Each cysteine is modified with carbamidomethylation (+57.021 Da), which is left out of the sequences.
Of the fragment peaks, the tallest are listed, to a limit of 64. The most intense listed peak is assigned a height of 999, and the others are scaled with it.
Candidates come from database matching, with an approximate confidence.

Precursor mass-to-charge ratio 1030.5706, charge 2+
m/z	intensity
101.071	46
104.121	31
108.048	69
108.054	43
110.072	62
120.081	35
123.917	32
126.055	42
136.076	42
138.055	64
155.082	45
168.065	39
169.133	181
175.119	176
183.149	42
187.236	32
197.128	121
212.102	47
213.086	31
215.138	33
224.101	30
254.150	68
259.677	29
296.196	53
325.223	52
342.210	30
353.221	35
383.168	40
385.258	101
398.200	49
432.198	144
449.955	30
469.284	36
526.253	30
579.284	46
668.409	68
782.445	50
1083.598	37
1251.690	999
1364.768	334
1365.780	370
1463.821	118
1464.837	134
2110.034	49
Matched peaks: {"1251.69": "y12", "1365.78": "y13 M+1", "1364.77": "y13", "169.13": "int(PV-CO)", "175.12": "y1", "197.13": "int(PV)", "1463.82": "y14", "385.26": "y3", "668.41": "y6", "254.15": "int(GPV)", "296.20": "int(PVV)", "782.45": "y7", "398.20": "int(NPSV)", "212.10": "int(NP)", "579.28": "b8-H2O", "101.07": "a2", "155.08": "int(GP)", "383.17": "b6-H2O", "1083.60": "y10", "353.22": "int(GPVV)"}
Putative peptide: GAAGSGPVVLPAGMINPSVPIR, 90%
Formula: C91H154N26O26S | Monoisotopic mass: 2059.1248 Da | Precursor error: +0.9 ppm | Intensity explained: 72% | Observed mass: 2059.127 Da

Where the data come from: Sample origin: Mus musculus. Experimental condition: strain: C57BL/6J; material: hippocampus; time: 7 days after status epilepticus induction. The digesting enzyme was trypsin. The instrument used was Q Exactive.